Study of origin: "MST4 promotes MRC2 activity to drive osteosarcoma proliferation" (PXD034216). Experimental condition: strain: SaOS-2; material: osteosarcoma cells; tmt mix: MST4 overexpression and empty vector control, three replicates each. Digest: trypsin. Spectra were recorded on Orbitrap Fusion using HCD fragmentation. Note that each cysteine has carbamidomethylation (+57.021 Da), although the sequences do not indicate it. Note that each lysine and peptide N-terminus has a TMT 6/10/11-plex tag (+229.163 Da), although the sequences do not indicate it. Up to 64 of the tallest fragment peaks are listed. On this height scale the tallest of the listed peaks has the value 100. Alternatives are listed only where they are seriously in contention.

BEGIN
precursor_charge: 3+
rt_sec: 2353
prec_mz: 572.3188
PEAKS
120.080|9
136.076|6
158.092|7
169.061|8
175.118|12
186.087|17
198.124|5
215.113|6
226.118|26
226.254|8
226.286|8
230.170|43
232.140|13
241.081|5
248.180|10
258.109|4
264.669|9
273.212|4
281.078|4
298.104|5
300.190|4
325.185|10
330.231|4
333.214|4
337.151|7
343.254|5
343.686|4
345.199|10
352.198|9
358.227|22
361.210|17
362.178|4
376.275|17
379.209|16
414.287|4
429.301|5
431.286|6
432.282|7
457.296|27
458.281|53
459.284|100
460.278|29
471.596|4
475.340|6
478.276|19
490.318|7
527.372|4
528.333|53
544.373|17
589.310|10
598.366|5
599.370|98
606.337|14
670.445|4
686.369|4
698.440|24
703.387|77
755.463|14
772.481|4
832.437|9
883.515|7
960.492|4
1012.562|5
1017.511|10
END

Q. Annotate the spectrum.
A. y1 (175.118), y2 (232.140), y3 (379.209), y4 (478.276), y5 (606.337), y6 (703.387), y6++ (352.198), y7 (832.437), y8 (960.492), y9 (1017.511), b1 (358.227), b2 (457.296), b3 (528.333), b4 (599.370), b5 (698.440), b6 (755.463), b7 (883.515), b8 (1012.562), y1-NH3 (158.092), y2-NH3 (215.113), y3-NH3 (362.178), y5-NH3 (589.310), y6-NH3++ (343.686), a1 (330.231), a2 (429.301), a5 (670.445), internal-GQ (186.087), internal-PQ-CO (198.124), internal-PQ (226.118), internal-QE (258.109), internal-PQV (325.185), F immonium (120.080), whole tag (230.170)

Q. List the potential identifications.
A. QVAAVGQEPQVFGR, firm

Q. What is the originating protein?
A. Antigen peptide transporter 1 (TAP1, Q03518), residues 580 to 593.

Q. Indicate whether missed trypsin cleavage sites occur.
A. No site was missed.